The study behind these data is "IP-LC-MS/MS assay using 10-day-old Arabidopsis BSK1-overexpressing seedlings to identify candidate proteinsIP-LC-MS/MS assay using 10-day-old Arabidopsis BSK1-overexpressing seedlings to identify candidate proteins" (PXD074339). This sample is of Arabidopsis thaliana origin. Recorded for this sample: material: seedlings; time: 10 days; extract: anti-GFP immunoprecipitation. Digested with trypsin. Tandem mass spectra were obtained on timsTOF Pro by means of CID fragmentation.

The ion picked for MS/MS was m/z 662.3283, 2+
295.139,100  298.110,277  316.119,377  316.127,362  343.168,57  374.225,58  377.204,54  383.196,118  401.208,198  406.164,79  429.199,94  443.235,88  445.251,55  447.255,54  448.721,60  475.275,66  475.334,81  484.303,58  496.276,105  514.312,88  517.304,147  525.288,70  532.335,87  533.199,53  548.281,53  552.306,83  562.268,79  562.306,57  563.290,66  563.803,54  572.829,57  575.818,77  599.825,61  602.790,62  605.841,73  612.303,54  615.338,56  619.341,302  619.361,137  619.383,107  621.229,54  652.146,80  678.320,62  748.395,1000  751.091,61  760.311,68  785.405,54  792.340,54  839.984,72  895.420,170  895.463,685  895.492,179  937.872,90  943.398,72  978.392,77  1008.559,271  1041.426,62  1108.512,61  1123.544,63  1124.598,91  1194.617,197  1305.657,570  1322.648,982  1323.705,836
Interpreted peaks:
| m/z | ion |
|---|---|
| 619.341 | y6 |
| 748.395 | y7 +E |
| 895.463 | y8 +F |
| 1123.544 | y10 +DI |
| 1194.617 | y11 +A |
| 316.119 | b3 +EAD |
| 429.199 | b4 +I |
| 792.340 | b7 +FES |
| 978.392 | b9 +GE |
Candidate sequences:
#1 EADIFESGEKAK - 0.99
Modifications: none
Molecular formula: C57H90N14O22
Theoretical neutral mass: 1322.6354 Da
Mass error: +5.0 ppm
Share of listed intensity explained: 28%
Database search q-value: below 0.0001
Precursor neutral mass: 1322.642 Da
Stretches of unproven order: G8-E9, K10-K12